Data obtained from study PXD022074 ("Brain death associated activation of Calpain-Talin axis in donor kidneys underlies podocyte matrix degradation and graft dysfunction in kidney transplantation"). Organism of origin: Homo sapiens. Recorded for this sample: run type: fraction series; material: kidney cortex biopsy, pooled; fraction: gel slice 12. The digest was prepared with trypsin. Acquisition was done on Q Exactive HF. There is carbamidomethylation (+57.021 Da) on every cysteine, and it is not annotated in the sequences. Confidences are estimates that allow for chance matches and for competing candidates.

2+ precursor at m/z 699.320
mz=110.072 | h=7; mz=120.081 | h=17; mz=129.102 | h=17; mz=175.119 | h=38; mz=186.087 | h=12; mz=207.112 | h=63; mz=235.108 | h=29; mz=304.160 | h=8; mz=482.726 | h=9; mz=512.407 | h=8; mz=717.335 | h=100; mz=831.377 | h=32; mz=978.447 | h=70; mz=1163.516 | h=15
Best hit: SFGQFNPGCVER, almost certain, 99%
Chemical formula: C60H88N18O19S
Monoisotopic mass: 1396.6194 Da
Cleavages seen: 6 of 11
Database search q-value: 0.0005
Measured neutral mass: 1396.625 Da
Order not shown by the fragments: S1-F2, G3-Q4, P7-V10
Fragment matches: {"120.081": "immonium F", "175.119": "y1+", "186.087": "internal GQ", "207.112": "a2+", "235.108": "b2+", "304.160": "y2+", "717.335": "y6+", "831.377": "y7+", "978.447": "y8+", "1163.516": "y10+"}